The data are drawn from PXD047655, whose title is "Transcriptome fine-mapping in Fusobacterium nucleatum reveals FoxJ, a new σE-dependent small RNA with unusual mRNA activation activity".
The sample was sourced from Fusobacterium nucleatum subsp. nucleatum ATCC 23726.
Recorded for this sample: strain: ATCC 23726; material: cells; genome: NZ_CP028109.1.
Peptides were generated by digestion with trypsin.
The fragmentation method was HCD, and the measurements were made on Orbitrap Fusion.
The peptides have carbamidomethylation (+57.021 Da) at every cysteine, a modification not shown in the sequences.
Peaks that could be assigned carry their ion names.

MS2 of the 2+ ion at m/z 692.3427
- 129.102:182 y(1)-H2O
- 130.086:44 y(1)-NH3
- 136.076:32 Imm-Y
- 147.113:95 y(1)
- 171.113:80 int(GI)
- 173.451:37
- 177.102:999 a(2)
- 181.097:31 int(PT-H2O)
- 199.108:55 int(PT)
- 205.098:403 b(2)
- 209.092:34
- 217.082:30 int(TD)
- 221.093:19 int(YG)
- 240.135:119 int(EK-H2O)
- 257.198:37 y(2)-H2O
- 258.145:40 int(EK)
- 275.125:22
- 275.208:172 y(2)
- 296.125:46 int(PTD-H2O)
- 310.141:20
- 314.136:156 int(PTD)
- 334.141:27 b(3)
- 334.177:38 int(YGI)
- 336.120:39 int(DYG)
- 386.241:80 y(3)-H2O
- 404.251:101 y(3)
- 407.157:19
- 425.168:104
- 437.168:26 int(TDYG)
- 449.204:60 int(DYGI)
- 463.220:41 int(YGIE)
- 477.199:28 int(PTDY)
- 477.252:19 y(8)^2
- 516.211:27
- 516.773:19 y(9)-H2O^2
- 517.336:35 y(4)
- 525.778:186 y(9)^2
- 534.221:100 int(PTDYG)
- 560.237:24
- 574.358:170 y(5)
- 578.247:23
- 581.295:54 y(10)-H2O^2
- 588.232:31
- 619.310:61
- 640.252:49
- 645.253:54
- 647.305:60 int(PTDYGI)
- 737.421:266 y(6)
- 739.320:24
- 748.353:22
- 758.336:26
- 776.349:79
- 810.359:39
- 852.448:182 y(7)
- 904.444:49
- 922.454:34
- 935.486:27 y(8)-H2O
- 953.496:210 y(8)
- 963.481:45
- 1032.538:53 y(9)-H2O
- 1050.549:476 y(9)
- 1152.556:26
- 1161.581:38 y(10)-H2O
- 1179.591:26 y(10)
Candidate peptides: {"GFEPTDYGIEKK": "99%"}
Molecular formula: C63H94N14O21; Calculated monoisotopic mass: 1382.6718 Da; Share of listed intensity explained: 85%; Source protein: 3-oxoacyl-[acyl-carrier-protein] synthase 2 (fabF, D5RC74); Measured neutral mass: 1382.671 Da